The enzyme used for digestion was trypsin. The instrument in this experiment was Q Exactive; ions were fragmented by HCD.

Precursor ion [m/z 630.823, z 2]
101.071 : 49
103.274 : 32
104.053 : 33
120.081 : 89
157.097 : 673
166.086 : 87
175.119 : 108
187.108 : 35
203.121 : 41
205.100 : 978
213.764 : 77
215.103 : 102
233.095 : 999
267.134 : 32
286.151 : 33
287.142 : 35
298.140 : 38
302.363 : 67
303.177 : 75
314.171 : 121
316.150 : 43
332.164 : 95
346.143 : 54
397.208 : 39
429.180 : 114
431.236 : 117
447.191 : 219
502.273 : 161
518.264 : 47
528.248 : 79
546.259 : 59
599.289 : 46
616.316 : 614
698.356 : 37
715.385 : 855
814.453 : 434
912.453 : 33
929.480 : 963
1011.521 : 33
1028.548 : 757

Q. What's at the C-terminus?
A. Residue: arginine (R).

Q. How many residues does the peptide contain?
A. Number of residues: 11.

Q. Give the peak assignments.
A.
233.095	b2
205.100	a2
929.480	y8
715.385	y6
1028.548	y9
616.316	y5
814.453	y7
447.191	b4
502.273	y4
314.171	internal-VDV
431.236	y3
429.180	b4-18
175.119	y1
215.103	internal-VD
332.164	b3
528.248	b5-18
303.177	y2
546.259	b5
346.143	internal-MVD
101.071	imm. Q
518.264	a5
599.289	y5-17
698.356	y6-17
187.108	internal-VD-28
286.151	y2-17
912.453	y8-17
1011.521	y9-17
104.053	imm. M

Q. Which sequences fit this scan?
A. TMVDVVNAQQR - high

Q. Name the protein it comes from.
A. TolC family outer membrane protein (JBK99_12875, A0A378KD96), residues 387 to 397 (other genes whose proteins hold it: 3).

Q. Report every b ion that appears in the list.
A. b2, b3, b4 and b5.

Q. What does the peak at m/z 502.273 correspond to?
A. What appears at m/z 502.273 is y4, namely the last 4 residues (AQQR), charge 1+.

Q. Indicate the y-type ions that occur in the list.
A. y1, y2, y3, y4, y5, y6, y7, y8 and y9.